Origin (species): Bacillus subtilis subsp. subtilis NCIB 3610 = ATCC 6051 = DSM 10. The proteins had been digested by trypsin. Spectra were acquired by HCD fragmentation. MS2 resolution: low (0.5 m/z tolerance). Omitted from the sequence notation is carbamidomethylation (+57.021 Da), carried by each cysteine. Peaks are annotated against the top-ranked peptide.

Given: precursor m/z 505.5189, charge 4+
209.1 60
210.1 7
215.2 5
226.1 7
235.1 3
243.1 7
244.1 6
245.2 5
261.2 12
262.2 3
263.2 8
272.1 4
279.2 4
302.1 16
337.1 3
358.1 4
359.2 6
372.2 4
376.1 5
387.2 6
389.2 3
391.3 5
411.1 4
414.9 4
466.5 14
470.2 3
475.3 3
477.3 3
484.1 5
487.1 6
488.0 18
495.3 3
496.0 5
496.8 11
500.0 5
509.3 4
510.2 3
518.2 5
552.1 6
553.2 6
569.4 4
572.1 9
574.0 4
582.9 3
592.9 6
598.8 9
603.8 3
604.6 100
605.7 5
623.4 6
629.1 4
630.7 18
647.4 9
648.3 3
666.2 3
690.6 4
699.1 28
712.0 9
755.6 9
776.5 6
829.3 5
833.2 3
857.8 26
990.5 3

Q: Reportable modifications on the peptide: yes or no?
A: No.

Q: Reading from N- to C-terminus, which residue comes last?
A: Lysine, symbol K.

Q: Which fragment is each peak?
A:
261.2	y2+
389.2	y3+
518.2	y4+
647.4	y5+
990.5	y8+
574.0	y9++
630.7	y10++
699.1	y11++
466.5	y11+++
755.6	y12++
857.8	y14++
572.1	y14+++
209.1	b2+
623.4	b6+
604.6	y15+++ or b11-H2O++
648.3	y5+ M+1

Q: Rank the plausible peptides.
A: AHPGFIHIRPVFEEQNK [99%]

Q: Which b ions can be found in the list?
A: b2 and b6.

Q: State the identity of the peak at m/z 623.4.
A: The m/z 623.4 peak is b6+, meaning the first 6 residues (AHPGFI), charge 1+.

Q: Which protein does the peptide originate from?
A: Nuclease SbcCD subunit D (sbcD, P23479), residues 325 to 341.